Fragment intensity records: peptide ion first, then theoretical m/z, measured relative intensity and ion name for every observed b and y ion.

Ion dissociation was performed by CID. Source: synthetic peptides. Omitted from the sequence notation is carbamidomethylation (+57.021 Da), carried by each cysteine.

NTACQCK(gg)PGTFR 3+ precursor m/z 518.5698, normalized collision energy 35
1. 216.10 <10> <b2>
2. 240.63 <1> <y4²⁺>
3. 287.14 <2> <b3>
4. 289.16 <18> <y5²⁺>
5. 322.19 <2> <y2>
6. 410.23 <11> <y6²⁺>
7. 423.24 <4> <y3>
8. 447.17 <5> <b4>
9. 480.26 <50> <y4>
10. 489.20 <23> <b7²⁺>
11. 490.24 <11> <y7²⁺>
12. 554.27 <4> <y8²⁺>
13. 575.22 <2> <b5>
14. 577.31 <100> <y5>
15. 634.29 <25> <y9²⁺>
16. 669.81 <66> <y10²⁺>
17. 690.30 <1> <b11²⁺>
18. 720.33 <6> <y11²⁺>
19. 735.25 <3> <b6>
20. 819.45 <1> <y6>
21. 977.39 <2> <b7>

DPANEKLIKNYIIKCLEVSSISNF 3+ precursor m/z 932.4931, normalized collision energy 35
1. 280.13 <2> <y2>
2. 367.16 <9> <y3>
3. 398.17 <2> <b4>
4. 441.24 <2> <b8²⁺>
5. 480.25 <6> <y4>
6. 505.29 <2> <b9²⁺>
7. 527.21 <4> <b5>
8. 562.31 <1> <b10²⁺>
9. 567.28 <6> <y5>
10. 642.32 <5> <y11²⁺>
11. 643.84 <5> <b11²⁺>
12. 654.31 <17> <y6>
13. 655.30 <4> <b6>
14. 698.86 <2> <y12²⁺>
15. 700.38 <11> <b12²⁺>
16. 753.38 <13> <y7>
17. 755.40 <4> <y13²⁺>
18. 756.92 <21> <b13²⁺>
19. 768.39 <9> <b7>
20. 820.97 <13> <b14²⁺>
21. 836.93 <7> <y14²⁺>
22. 881.47 <16> <b8>
23. 882.42 <19> <y8>
24. 893.96 <74> <y15²⁺>
25. 900.99 <19> <b15²⁺>
26. 957.53 <18> <b16²⁺>
27. 995.50 <6> <y9>
28. 1009.57 <5> <b9>
29. 1014.55 <22> <y17²⁺>
30. 1022.05 <40> <b17²⁺>
31. 1071.58 <100> <b18²⁺>
32. 1115.10 <21> <b19²⁺>
33. 1123.61 <3> <b10>
34. 1135.13 <4> <y19²⁺>
35. 1155.54 <5> <y10>
36. 1158.62 <32> <b20²⁺>
37. 1199.66 <2> <y20²⁺>
38. 1215.16 <94> <b21²⁺>
39. 1258.68 <48> <b22²⁺>
40. 1283.63 <8> <y11>
41. 1286.67 <2> <b11>
42. 1292.20 <2> <y22²⁺>
43. 1315.70 <11> <b23²⁺>
44. 1340.72 <2> <y23²⁺>
45. 1396.71 <5> <y12>
46. 1399.76 <2> <b12>
47. 1512.84 <4> <b13>

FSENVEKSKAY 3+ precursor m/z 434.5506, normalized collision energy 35
1. 182.08 <2> <y1>
2. 235.11 <8> <b2>
3. 253.12 <3> <y2>
4. 412.73 <1> <y7²⁺>
5. 468.25 <2> <y4>
6. 469.75 <7> <y8²⁺>
7. 478.19 <2> <b4>
8. 525.27 <9> <b9²⁺>
9. 534.27 <54> <y9²⁺>
10. 560.79 <3> <b10²⁺>
11. 577.79 <100> <y10²⁺>
12. 596.34 <2> <y5>
13. 725.38 <2> <y6>

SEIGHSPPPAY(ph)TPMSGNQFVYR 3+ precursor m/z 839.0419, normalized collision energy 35
1. 330.17 <1> <b3>
2. 338.18 <14> <y2>
3. 403.20 <1> <b8²⁺>
4. 413.71 <2> <y6²⁺>
5. 437.25 <9> <y3>
6. 442.22 <1> <y7²⁺>
7. 451.72 <2> <b9²⁺>
8. 485.74 <2> <y8²⁺>
9. 487.24 <4> <b10²⁺>
10. 524.25 <3> <b5>
11. 551.26 <3> <y9²⁺>
12. 584.32 <12> <y4>
13. 599.79 <100> <y10²⁺>
14. 608.76 <36> <b11²⁺>
15. 611.28 <14> <b6>
16. 650.31 <46> <y11²⁺>
17. 659.28 <39> <b12²⁺>
18. 707.81 <4> <b13²⁺>
19. 708.33 <8> <b7>
20. 712.38 <9> <y5>
21. 771.83 <8> <y12²⁺>
22. 805.38 <6> <b8>
23. 807.34 <22> <y13²⁺>
24. 816.84 <16> <b15²⁺>
25. 826.42 <8> <y6>
26. 845.35 <1> <b16²⁺>
27. 855.87 <3> <y14²⁺>
28. 883.44 <26> <y7>
29. 902.44 <8> <b9>
30. 904.40 <5> <y15²⁺>
31. 952.92 <26> <y16²⁺>
32. 966.40 <12> <b18²⁺>
33. 970.47 <43> <y8>
34. 973.47 <8> <b10>
35. 996.44 <4> <y17²⁺>
36. 1039.94 <5> <b19²⁺>
37. 1064.97 <3> <y18²⁺>
38. 1093.48 <6> <y19²⁺>
39. 1101.51 <9> <y9>
40. 1150.02 <2> <y20²⁺>
41. 1171.00 <7> <b21²⁺>
42. 1198.57 <44> <y10>
43. 1216.50 <11> <b11>
44. 1299.61 <11> <y11>
45. 1317.55 <21> <b12>

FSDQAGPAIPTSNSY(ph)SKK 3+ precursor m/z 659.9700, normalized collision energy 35
1. 235.11 <7> <b2>
2. 303.14 <2> <y4²⁺>
3. 350.13 <4> <b3>
4. 403.68 <2> <y6²⁺>
5. 447.19 <2> <y7²⁺>
6. 478.19 <10> <b4>
7. 497.72 <3> <y8²⁺>
8. 546.24 <85> <y9²⁺>
9. 549.23 <21> <b5>
10. 602.78 <15> <y10²⁺>
11. 605.27 <3> <y4>
12. 606.25 <7> <b6>
13. 638.30 <8> <y11²⁺>
14. 686.83 <26> <y12²⁺>
15. 692.30 <3> <y5>
16. 715.34 <100> <y13²⁺>
17. 750.86 <57> <y14²⁺>
18. 774.34 <4> <b8>
19. 806.34 <36> <y6>
20. 814.89 <8> <y15²⁺>
21. 872.40 <47> <y16²⁺>
22. 887.43 <16> <b9>
23. 893.38 <4> <y7>
24. 916.40 <26> <b17²⁺>
25. 994.42 <2> <y8>
26. 1091.48 <29> <y9>
27. 1172.56 <3> <b12>